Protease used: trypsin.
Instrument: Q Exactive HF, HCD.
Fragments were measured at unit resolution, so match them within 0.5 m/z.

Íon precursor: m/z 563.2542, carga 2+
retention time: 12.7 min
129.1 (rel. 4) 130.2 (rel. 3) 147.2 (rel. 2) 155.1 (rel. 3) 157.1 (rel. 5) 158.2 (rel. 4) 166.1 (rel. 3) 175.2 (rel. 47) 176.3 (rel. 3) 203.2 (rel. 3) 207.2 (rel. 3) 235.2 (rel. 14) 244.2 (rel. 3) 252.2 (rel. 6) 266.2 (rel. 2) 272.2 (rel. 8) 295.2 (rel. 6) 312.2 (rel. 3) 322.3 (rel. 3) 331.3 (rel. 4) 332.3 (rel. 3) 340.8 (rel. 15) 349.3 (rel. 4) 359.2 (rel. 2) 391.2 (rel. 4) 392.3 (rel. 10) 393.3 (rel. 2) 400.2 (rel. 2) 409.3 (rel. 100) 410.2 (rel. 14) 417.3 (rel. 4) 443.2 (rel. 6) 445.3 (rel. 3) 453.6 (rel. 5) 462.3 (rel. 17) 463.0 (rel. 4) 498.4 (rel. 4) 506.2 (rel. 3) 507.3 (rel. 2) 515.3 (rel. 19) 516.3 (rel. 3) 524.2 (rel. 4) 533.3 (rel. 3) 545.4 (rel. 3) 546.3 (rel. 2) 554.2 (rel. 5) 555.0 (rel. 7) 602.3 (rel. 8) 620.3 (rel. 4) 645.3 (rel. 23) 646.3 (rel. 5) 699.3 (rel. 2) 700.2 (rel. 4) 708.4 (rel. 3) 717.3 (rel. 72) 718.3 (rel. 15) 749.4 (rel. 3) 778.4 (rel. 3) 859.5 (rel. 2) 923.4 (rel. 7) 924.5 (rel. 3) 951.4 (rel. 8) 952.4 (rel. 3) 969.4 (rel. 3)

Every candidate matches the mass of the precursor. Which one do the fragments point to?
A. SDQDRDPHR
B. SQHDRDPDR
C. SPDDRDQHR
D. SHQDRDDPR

Answer: A, SDQDRDPHR.

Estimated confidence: 99%
Fragment ions: [(175.2, "y1"), (312.2, "y2"), (409.3, "y3"), (524.2, "y4"), (340.8, "y5++"), (462.3, "y7++"), (203.2, "b2"), (602.3, "b5"), (717.3, "b6"), (951.4, "b8"), (157.1, "y1-H2O"), (295.2, "y2-NH3"), (391.2, "y3-H2O"), (392.3, "y3-NH3"), (506.2, "y4-H2O"), (778.4, "y6-NH3"), (699.3, "b6-H2O"), (700.2, "b6-NH3"), (393.3, "y3-NH3 iso1"), (410.2, "y3 iso1"), (718.3, "b6 iso1"), (952.4, "b8 iso1")]